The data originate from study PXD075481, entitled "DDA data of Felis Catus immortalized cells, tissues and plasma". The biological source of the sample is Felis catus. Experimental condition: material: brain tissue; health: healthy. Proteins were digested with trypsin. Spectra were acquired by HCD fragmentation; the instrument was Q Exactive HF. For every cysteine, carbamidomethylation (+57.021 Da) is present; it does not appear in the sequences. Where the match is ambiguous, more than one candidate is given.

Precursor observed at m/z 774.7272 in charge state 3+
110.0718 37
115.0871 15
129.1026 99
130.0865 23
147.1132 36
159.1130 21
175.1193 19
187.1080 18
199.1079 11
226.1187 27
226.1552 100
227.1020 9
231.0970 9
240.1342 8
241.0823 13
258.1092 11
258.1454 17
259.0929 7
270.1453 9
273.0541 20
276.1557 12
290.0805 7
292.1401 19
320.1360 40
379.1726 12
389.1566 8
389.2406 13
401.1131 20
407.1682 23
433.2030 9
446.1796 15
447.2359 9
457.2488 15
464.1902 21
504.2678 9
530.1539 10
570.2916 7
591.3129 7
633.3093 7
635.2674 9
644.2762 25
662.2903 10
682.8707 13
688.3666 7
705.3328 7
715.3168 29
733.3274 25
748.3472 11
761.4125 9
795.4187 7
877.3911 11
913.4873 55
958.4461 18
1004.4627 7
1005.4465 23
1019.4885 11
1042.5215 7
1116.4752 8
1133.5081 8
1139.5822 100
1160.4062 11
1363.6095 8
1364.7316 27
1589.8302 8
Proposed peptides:
1. (-17.03)-QAHSGPTAPQPKPEPQLQSQGR	0.99
Chemical formula: C99H156N32O33 | Explained intensity: 58% | Backbone bonds with an ion: 12 of 21 | Protein match: Zinc finger piccolo-type domain-containing protein (BSN, A0ABI7ZKT6) | Protein positions: 3727-3748 | Order not fixed by the main ion series: Q1-H3, P6-T7, P9-Q10, P11-K12, P15-Q16, L17-Q18, S19-G21
Peak identities: 175.1193 y1; 447.2359 y4; 688.3666 y6; 913.4873 y8; 457.2488 y8^2+; 1042.5215 y9; 1139.5822 y10; 570.2916 y10^2+; 1364.7316 y12; 682.8707 y12^2+; 1589.8302 y14; 795.4187 y14^2+; 320.1360 b3; 407.1682 b4; 464.1902 b5; 662.2903 b7; 733.3274 b8; 958.4461 b10; 389.1566 b4-H2O; 446.1796 b5-H2O; 644.2762 b7-H2O; 715.3168 b8-H2O; 292.1401 a3; 379.1726 a4; 705.3328 a8; 199.1079 internal PT; 226.1187 internal PQ; 226.1552 internal PK; 227.1020 internal PE; 270.1453 internal PTA; 110.0718 immonium H